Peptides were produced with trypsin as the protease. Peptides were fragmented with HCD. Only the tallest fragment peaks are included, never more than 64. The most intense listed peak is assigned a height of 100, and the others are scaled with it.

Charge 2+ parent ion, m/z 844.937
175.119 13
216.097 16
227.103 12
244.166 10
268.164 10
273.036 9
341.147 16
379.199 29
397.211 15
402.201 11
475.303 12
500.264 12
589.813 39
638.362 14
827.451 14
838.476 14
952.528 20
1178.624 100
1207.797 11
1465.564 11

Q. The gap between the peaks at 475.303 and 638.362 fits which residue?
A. A residue mass of 163.063, that of tyrosine (Y), matches the observed gap of 163.059.

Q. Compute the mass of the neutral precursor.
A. 1687.859 Da, obtained as 2 × (m/z − 1.00728).

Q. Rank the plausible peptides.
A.
1) (pyro)-QAITNPENTVYATKR	99%

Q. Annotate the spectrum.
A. y10 at 1178.624; y10^2 at 589.813; b4-H2O at 379.199; y8 at 952.528; int. TN at 216.097; int. NPE at 341.147; b4 at 397.211; y7 at 838.476; y5 at 638.362; y1 at 175.119; int. PE at 227.103; y4 at 475.303; a3 at 268.164

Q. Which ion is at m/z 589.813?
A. The peak at m/z 589.813 is assigned to y10^2, which represents the last 10 residues (PENTVYATKR), charge 2+.

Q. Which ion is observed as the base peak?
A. Identity of m/z 1178.624: y10 - the last 10 residues (PENTVYATKR), charge 1+.